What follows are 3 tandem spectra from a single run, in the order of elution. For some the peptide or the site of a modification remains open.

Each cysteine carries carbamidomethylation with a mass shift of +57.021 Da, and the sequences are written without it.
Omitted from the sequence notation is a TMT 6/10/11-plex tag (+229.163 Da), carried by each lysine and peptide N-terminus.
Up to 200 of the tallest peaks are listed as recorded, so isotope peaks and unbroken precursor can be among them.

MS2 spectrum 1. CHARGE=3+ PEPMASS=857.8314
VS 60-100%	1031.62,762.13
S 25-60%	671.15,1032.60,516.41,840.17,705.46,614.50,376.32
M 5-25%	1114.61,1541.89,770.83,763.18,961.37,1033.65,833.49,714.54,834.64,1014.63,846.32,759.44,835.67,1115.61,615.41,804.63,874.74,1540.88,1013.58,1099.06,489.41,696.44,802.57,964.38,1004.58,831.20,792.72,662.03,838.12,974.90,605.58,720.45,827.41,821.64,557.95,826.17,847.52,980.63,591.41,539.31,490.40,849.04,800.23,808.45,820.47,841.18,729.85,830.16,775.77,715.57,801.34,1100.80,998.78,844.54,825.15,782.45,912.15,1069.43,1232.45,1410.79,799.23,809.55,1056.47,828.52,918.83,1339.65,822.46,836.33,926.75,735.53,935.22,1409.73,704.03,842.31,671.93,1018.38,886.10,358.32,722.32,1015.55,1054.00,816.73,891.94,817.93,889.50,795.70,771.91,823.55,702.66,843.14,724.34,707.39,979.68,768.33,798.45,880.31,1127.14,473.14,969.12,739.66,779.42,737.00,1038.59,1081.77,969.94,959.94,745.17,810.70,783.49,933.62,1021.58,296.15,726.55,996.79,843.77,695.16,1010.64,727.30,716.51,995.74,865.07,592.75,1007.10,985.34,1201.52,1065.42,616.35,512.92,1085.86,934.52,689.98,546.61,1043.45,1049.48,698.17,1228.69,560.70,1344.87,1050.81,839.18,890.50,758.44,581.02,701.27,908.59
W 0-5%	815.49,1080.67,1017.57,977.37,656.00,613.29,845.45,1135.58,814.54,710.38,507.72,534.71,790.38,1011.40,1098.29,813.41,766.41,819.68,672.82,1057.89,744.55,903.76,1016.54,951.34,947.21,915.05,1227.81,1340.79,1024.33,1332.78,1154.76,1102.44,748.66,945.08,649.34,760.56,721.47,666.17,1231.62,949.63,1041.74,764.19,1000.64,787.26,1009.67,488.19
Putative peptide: LWVGTGN[+0.9840]GVIISIPLTETNK - leaning, 65%
Fragment matches: y1 = 376.32, y3 = 591.41, y4 = 720.45, y5 = 821.64, y7 = 1031.62, y7++ = 516.41, y10 = 1344.87, y11++ = 729.85, b9 = 1114.61, b10 = 1227.81, b10++ = 614.50, b11++ = 671.15, b12++ = 714.54, b13 = 1540.88, y7-NH3 = 1014.63, b10-H2O++ = 605.58, b11-H2O++ = 662.03, b12-H2O++ = 705.46, b13-H2O++ = 762.13, y4 M+1 = 721.47, y7 M+1 = 1032.60, b9 M+1 = 1115.61

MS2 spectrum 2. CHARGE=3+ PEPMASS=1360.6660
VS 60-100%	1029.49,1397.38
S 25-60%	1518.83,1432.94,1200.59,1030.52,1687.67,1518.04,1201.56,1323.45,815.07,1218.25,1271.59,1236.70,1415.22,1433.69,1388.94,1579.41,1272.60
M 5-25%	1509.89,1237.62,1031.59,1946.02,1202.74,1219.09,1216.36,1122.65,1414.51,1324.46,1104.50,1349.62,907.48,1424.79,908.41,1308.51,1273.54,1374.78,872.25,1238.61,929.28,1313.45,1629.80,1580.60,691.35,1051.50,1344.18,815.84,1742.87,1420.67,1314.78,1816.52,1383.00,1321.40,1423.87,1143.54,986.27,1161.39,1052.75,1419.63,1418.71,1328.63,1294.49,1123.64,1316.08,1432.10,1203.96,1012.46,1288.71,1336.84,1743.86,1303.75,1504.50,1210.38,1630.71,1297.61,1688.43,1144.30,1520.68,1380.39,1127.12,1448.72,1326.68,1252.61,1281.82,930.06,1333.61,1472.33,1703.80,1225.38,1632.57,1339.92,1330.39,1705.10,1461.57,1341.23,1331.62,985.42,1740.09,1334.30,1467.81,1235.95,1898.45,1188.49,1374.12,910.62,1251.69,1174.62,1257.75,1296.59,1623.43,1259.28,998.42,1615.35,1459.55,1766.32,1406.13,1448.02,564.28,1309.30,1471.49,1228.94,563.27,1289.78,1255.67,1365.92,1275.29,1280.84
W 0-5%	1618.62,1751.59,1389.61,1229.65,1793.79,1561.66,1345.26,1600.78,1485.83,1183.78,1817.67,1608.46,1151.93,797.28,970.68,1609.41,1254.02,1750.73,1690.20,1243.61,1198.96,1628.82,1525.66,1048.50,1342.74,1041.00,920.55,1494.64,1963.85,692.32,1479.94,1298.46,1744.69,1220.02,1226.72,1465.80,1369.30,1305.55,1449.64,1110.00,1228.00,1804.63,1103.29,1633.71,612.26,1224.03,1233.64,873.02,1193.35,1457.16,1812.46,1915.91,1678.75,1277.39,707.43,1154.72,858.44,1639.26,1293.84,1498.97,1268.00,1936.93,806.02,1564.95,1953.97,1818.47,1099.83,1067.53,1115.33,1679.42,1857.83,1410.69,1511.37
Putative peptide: SMMQSLSQNPDLAAQMM[+15.9949]LNNPLFAGNPQLQEQMR via the M+1 peak - doubtful, 30%; SMMQSLSQNPDLAAQM[+15.9949]MLNNPLFAGNPQLQEQMR via the M+1 peak - doubtful, 30%; SMMQSLSQNPDLAAQM[+15.9949]MLN[+0.9840]NPLFAGNPQLQEQMR - doubtful, 10%; SMMQSLSQNPDLAAQMMLNSPLFTANPQLQEQMR - doubtful, 10%
Fragment matches under the best match: y4 = 563.27, y5 = 691.35, y8 = 1029.49, y9 = 1143.54, y10 = 1200.59, y11 = 1271.59, y12 = 1418.71, y14 = 1628.82, y14++ = 815.07, y15 = 1742.87, y23++ = 1316.08, y32++ = 1816.52, b4 = 707.43, b6 = 907.48, b8 = 1122.65, b9 = 1236.70, b10 = 1333.61, b11 = 1448.72, b12 = 1561.66, b14 = 1703.80, y8-NH3 = 1012.46, b8-H2O = 1104.50, a11 = 1420.67, y5 M+1 = 692.32, y8 M+1 = 1030.52, b8 M+1 = 1123.64, y10 M+1 = 1201.56, b9 M+1 = 1237.62, y11 M+1 = 1272.60, y12 M+1 = 1419.63, b11 M+1 = 1449.64, y15 M+1 = 1743.86

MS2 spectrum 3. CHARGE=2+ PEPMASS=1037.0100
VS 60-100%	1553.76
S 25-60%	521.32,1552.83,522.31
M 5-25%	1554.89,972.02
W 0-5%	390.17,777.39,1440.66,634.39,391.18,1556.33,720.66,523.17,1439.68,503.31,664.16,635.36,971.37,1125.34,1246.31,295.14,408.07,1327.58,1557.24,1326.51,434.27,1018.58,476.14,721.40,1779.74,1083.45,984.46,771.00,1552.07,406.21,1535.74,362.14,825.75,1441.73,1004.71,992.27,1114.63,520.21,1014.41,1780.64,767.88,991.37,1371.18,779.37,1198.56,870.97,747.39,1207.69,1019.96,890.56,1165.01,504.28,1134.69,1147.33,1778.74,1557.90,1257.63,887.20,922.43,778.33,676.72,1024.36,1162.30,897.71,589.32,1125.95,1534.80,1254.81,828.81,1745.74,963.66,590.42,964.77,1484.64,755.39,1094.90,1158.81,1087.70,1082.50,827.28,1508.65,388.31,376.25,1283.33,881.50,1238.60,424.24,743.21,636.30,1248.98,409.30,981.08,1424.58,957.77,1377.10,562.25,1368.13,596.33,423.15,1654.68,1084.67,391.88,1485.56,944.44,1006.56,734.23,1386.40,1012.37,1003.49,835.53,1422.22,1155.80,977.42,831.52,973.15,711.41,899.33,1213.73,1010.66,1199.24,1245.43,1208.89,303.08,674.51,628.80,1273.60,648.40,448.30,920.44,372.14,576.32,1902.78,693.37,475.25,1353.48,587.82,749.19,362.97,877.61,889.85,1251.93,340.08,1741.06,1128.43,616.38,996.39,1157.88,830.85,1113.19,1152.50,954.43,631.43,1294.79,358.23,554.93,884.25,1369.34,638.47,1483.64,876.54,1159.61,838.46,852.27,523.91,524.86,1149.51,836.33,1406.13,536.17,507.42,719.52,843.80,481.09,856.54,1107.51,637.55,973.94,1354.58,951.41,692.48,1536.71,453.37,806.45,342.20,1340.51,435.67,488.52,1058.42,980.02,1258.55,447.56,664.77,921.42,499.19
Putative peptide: VFIMDSCDELIPEYL - tentative, 60%
Fragment matches: y4 = 521.32, y5 = 634.39, b11 = 1552.83, y4 M+1 = 522.31, y5 M+1 = 635.36

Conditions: The analysed material came from Homo sapiens. The sample: fraction: 5. Protein digestion was performed with trypsin. Mass spectrometer: Orbitrap Fusion Lumos. Fragmentation method: CID. Fragment tolerance: 0.5 m/z.